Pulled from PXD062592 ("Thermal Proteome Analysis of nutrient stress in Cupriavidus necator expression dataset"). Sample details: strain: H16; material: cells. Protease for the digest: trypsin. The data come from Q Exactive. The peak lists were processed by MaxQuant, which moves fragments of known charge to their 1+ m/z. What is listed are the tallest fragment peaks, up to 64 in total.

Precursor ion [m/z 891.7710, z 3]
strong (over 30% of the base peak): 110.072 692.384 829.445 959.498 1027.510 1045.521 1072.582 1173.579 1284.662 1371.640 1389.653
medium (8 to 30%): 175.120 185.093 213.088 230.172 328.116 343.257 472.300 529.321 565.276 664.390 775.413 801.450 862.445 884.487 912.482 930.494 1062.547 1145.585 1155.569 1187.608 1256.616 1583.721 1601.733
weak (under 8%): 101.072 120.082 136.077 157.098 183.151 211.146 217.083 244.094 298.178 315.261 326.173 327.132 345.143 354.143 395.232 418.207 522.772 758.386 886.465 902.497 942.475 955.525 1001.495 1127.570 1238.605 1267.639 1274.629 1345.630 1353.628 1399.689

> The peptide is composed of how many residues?
Number of residues: 21.

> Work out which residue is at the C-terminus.
Arginine, i.e. R.

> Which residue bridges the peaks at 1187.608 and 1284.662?
The interval measures 97.054 and matches proline (P), residue mass 97.053.

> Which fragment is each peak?
101.072: imm(Q)
110.072: imm(H)
120.082: imm(F)
136.077: imm(Y)
157.098: int. PS-CO
175.120: y1
183.151: int. LP-CO
185.093: int. PS
211.146: int. LP
213.088: int. DP
217.083: int. TD
230.172: intact tag
244.094: int. DQ
298.178: int. LPS
315.261: a1
326.173: int. PDL
327.132: int. TDQ-H2O
328.116: int. DPD
343.257: b1
345.143: int. TDQ
354.143: int. HTD
395.232: int. LPSP
418.207: y3
472.300: b2
529.321: b3
565.276: y4
664.390: a4
692.384: b4
758.386: y6-NH3
775.413: y6
801.450: a5
829.445: b5
862.445: y7
902.497: a6
912.482: b6-H2O
930.494: b6
942.475: y8-NH3
959.498: y8
1027.510: b7-H2O
1045.521: b7
1072.582: y9
1145.585: a8
1155.569: b8-H2O
1173.579: b8
1187.608: y10
1256.616: b9-H2O
1267.639: y11-NH3
1274.629: b9
1284.662: y11
1371.640: b10-H2O
1389.653: b10
1399.689: y12
1583.721: b12-H2O
1601.733: b12

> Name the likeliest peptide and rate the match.
(tmt)-IEGYHTDQTDPDLPSPLFNER, confident, 99%

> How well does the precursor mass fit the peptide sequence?
Referenced to the computed m/z of 891.7713, the error is -0.4 ppm.

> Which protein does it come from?
Fructose-1,6-bisphosphatase class 1 2 (fbp2, P19911), residues 337 to 357.

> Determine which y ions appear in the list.
y1, y3, y4, y6, y7, y8, y9, y10, y11 and y12.

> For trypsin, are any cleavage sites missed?
Zero missed sites.